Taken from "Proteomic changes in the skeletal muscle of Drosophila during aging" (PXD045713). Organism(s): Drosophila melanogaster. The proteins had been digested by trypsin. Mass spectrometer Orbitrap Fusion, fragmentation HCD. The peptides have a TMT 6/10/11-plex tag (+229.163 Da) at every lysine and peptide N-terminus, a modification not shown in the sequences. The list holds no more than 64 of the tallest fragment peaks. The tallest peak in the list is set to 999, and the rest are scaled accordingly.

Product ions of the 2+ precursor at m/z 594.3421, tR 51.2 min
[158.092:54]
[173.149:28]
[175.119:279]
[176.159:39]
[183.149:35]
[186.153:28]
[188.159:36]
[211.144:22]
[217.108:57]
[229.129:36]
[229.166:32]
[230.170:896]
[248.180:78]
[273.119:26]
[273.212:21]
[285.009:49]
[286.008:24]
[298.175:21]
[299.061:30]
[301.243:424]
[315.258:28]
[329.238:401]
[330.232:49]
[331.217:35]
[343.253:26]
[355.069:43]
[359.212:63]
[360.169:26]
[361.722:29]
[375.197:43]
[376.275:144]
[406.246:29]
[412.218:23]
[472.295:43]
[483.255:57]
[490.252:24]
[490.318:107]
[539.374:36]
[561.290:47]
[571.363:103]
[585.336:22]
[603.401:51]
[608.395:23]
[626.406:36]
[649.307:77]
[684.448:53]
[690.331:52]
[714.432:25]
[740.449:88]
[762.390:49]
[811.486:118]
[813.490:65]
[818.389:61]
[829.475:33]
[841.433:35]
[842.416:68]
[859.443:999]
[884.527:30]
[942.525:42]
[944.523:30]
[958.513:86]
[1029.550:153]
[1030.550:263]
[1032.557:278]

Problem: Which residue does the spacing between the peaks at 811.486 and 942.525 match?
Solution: It works out to 131.039, which fits methionine (M) (residue mass 131.040).

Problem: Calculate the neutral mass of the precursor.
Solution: 1186.670 Da, where the mass equals 2 times (m/z − 1.00728).

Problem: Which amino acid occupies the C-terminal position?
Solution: Arginine, written R.

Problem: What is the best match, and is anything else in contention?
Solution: VPLSNAMAR (0.99)

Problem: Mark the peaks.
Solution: {"859.443": "y_8", "230.170": "whole tag", "301.243": "a_1", "329.238": "b_1", "175.119": "y_1", "811.486": "b_6", "740.449": "b_5", "649.307": "y_6", "842.416": "y_8-NH3", "483.255": "int. PLSNA", "158.092": "y_1-NH3", "762.390": "y_7", "942.525": "b_7", "626.406": "b_4", "229.129": "y_2-NH3", "539.374": "b_3", "183.149": "int. PL-CO", "841.433": "y_8-H2O", "360.169": "y_3-NH3", "273.119": "int. SNA", "608.395": "b_4-H2O", "412.218": "int. PLSN", "585.336": "prec-H2O^2", "211.144": "int. PL", "298.175": "int. PLS"}

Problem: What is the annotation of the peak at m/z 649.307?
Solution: The identity of the m/z 649.307 peak is y_6: the last 6 residues (SNAMAR), charge 1+.

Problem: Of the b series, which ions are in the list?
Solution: b1, b3, b4, b5, b6 and b7.

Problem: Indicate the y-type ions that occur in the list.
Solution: y1, y6, y7 and y8.